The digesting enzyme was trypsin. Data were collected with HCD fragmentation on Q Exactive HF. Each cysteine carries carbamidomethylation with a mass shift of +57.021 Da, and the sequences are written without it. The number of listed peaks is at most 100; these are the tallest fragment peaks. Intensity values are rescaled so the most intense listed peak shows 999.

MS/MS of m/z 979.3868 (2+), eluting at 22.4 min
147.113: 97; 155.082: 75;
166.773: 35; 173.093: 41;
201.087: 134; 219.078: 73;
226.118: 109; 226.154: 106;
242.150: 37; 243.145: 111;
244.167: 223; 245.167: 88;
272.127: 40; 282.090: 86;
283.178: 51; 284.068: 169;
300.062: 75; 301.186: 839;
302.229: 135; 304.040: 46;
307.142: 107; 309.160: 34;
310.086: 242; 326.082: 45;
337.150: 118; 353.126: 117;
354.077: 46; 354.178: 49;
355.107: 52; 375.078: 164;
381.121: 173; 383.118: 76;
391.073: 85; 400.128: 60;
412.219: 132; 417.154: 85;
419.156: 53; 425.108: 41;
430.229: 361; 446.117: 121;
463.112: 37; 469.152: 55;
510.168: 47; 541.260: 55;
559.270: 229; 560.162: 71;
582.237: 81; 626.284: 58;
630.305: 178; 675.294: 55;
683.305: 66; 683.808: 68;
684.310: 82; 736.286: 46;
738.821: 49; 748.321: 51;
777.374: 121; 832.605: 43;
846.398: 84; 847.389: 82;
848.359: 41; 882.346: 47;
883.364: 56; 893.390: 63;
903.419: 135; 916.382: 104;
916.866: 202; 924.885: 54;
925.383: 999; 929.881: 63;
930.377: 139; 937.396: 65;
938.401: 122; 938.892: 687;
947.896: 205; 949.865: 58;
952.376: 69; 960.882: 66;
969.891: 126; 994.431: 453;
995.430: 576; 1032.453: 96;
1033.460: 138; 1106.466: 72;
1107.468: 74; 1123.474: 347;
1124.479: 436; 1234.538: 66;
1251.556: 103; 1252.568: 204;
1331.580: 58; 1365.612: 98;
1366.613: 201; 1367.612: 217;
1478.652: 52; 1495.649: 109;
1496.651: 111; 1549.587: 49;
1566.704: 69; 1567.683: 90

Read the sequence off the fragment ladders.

Precursor: m/z 979.3868; charge: 2+; neutral mass: 1956.759 Da.

Reading from the C-terminal end, the y series starts at water plus a proton (19.018):
y1 147.113: +128.095 = K
y2 244.167: +97.054 = P
y3 301.186: +57.019 = G
y4 430.229: +129.043 = E
y5 559.270: +129.041 = E
y6 630.305: +71.035 = A
y7 777.374: +147.069 = F
y8 937.396: +160.022 = C(+57.02)
y9 994.431: +57.035 = G
y10 1123.474: +129.043 = E
y11 1251.556: +128.082 = K
Taking the last y ion from MH+ leaves 706.21 = a gap of unknown composition

These singly charged ions give only part of the sequence: [706.21 Da]KEGCFAEEGPK.

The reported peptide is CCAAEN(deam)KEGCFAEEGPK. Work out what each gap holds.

The gap of 706.21 is C(cam)C(cam)AAEN(deam), calculated 706.205.
Its calculated mass is 1956.765 Da, and the precursor gives 1956.759.

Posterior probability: 85%
Annotation: y1 147.113; y2-H2O 226.154; y2 244.167; y3-H2O 283.178; y3 301.186; y4-H2O 412.219; y4 430.229; y5-H2O 541.260; y5 559.270; y11++ 626.284; y6 630.305; y12-NH3++ 675.294; y12++ 683.808; y12++ iso1 684.310; y13++ 748.321; y7 777.374; y8 937.396; y9 994.431; y10-NH3 1106.466; y10-NH3 iso1 1107.468; y10 1123.474; y10 iso1 1124.479; y11-NH3 1234.538; y11 1251.556; y12 1366.613; y12 iso1 1367.612; y13 1495.649; y13 iso1 1496.651; y14 1566.704